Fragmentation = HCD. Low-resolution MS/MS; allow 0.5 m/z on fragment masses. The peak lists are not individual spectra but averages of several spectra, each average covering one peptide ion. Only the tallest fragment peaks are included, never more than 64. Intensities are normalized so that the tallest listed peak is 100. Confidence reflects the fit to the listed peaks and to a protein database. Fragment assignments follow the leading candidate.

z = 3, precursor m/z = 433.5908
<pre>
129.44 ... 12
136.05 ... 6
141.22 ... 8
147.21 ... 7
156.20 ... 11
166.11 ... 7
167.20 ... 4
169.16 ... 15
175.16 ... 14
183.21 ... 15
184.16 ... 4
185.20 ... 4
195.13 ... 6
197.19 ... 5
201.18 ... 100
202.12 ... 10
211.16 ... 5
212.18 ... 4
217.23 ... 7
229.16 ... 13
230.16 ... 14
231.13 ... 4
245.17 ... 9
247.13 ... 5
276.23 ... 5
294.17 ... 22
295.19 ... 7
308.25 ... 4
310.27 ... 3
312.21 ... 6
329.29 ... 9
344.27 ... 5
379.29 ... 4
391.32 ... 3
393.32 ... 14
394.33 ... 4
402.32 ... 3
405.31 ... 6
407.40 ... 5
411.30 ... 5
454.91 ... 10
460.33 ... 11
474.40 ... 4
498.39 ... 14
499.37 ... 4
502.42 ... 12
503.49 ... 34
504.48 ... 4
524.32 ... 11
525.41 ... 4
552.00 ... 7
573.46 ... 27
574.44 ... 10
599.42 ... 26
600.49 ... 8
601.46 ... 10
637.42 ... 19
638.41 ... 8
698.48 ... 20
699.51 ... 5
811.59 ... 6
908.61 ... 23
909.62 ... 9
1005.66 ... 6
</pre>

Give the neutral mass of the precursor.
In daltons, 1297.751, from (m/z − 1.00728) × 3.

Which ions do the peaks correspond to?
y1 +R 175.16, y2 +H 312.21, y3 +V 411.30, y4 +S 498.39, y5 +T 599.42, y6 +V 698.48, y7 +I 811.59, y8 +P 908.61, y8^2+ 454.91, y9 +P 1005.66, y9^2+ 503.49, y10^2+ +P 552.00, b2 +VP 197.19, b3 +P 294.17, b4 +P 391.32, b6 +PI 601.46, y3-H2O 393.32, b3-H2O 276.23, a2 169.16, a5 460.33, y4 M+1 499.37, y6 M+1 699.51, y8 M+1 909.62

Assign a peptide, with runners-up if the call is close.
VPPPPIVTSVHR
Certainty: 0.99